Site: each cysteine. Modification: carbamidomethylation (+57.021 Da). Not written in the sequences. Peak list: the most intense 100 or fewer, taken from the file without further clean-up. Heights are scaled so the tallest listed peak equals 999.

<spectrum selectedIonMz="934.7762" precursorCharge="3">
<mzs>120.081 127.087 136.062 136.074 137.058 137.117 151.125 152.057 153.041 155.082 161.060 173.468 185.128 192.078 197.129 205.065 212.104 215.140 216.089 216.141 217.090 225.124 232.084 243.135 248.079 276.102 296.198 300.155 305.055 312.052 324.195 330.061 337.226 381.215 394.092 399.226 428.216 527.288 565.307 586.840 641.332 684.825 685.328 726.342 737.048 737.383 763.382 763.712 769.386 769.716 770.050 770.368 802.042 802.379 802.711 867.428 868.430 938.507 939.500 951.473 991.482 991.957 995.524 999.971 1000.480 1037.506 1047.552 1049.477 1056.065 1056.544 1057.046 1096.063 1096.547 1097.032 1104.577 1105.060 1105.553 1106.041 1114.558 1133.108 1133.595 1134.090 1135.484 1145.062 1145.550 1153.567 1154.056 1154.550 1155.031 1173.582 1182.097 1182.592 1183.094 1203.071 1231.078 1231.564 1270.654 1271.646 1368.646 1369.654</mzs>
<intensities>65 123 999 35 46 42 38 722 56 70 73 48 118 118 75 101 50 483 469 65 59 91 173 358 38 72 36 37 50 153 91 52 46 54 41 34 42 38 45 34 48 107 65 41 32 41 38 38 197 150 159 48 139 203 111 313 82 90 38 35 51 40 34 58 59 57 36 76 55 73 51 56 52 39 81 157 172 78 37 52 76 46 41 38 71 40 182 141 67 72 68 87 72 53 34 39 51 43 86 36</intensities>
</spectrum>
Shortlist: {"ELVGPPLAETVFT[Phospho]PK[Label:13C(6)15N(2)]TS[Phospho]PENVQDR[Label:13C(6)15N(4)]": "good", "ELVGPPLAETVFT[Phospho]PK[Label:13C(6)15N(2)]T[Phospho]SPENVQDR[Label:13C(6)15N(4)]": "speculative"}
The fragments leave the site open.
Elemental formula: C104[13C]12H188N24[15N]6O45P2; Theoretical neutral mass: 2801.3045 Da; Bonds covered: 13 of 23; Protein match: E3 SUMO-protein ligase RanBP2 (RANBP2, P49792); Position in protein: 1384-1407; Organism: Homo sapiens; Order not fixed by the main ion series: E1-L2, P6-T13, P14-K15, T16-S17
Assigned peaks for the leading candidate: 120.081 [Imm-F], 185.128 [y1], 215.140 [a2], 216.141 [a2 iso1], 225.124 [b2-H2O], 243.135 [b2], 300.155 [y2], 324.195 [b3-H2O], 381.215 [b4-H2O], 399.226 [b4], 428.216 [y3], 527.288 [y4], 641.332 [y5], 684.825 [y11^2], 685.328 [y11^2 iso1], 726.342 [y12-H3PO4^2], 770.368 [y6], 867.428 [y7], 868.430 [y7 iso1], 999.971 [y17-H3PO4^2], 1000.480 [y17-H3PO4^2 iso1], 1037.506 [y9-H3PO4], 1056.544 [y18-H3PO4^2], 1057.046 [y18-H3PO4^2 iso1], 1105.060 [y19-H3PO4^2], 1105.553 [y19-H3PO4^2 iso1], 1106.041 [y19-H3PO4^2 iso2], 1135.484 [y9], 1145.550 [y19-NH3^2], 1153.567 [y20-H3PO4^2], 1154.056 [y19^2], 1154.550 [y19^2 iso1], 1182.097 [y21-H3PO4^2], 1182.592 [y21-H3PO4^2 iso1], 1183.094 [y21-H3PO4^2 iso2], 1231.078 [y21^2], 1231.564 [y21^2 iso1], 1270.654 [y11-H3PO4], 1271.646 [y11-H3PO4 iso1], 1368.646 [y11], 1369.654 [y11 iso1]

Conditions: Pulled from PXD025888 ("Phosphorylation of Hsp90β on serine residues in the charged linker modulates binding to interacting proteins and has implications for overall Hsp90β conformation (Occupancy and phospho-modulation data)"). The sample was taken from Homo sapiens. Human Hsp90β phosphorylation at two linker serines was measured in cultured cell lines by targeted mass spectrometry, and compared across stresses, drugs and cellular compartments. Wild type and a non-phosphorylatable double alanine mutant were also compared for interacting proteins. Instrument used: Orbitrap Fusion.